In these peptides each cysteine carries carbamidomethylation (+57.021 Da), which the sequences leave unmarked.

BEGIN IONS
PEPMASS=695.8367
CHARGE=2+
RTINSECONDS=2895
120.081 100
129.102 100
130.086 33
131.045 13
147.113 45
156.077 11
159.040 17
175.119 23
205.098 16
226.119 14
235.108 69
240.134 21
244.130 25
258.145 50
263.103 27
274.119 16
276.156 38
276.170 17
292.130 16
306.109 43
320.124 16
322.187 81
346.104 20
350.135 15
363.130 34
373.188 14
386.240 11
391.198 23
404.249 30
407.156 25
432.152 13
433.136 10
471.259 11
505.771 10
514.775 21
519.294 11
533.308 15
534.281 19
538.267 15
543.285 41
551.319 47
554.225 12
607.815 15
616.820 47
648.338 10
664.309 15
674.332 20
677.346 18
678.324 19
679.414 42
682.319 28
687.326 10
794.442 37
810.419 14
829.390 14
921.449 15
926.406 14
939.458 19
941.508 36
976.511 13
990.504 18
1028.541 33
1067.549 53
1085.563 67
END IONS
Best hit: [Carbamyl]-DFGSFDKFKEK
Conf.: 99%
Modifications: carbamylation on the N-terminus | Formula: C64H91N15O20 | Monoisotopic mass: 1389.6565 Da | Share of listed intensity explained: 75% | Cleavages seen: 10 of 10 | Organism: Homo sapiens
Peak identities: 120.081 is imm F, 129.102 is y1-H2O+, 130.086 is y1-NH3+, 131.045 is a1+, 147.113 is y1+, 159.040 is b1+, 205.098 is int. FG, 235.108 is int. SF, 244.130 is int. DK, 258.145 is y2-H2O+, 263.103 is int. FD, 274.119 is int. FGS-H2O, 276.156 is y2+, 276.170 is int. KF, 292.130 is int. FGS, 306.109 is b2+, 350.135 is int. SFD, 363.130 is b3+, 386.240 is y3-H2O+, 391.198 is int. FDK, 404.249 is y3+, 407.156 is int. GSFD, 432.152 is b4-H2O+, 471.259 is y7++, 505.771 is y8-H2O++, 514.775 is y8++, 519.294 is int. DKFK, 533.308 is y4-H2O+, 534.281 is y9-H2O++, 538.267 is int. FDKF, 543.285 is y9++, 551.319 is y4+, 607.815 is y10-H2O++, 616.820 is y10++, 679.414 is y5+, 687.326 is prec-NH3++, 794.442 is y6+, 941.508 is y7+, 1028.541 is y8+, 1067.549 is y9-H2O+, 1085.563 is y9+

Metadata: Sample species: Homo sapiens. Experimental condition: clinical group: histologically normal; time: fetal; material: ovary; extract: basic reversed-phase peptide fractionation; method: basic reversed-phase fractionation, LTQ Orbitrap Elite; fraction: 08. The protease here was trypsin. Ion dissociation was performed by HCD.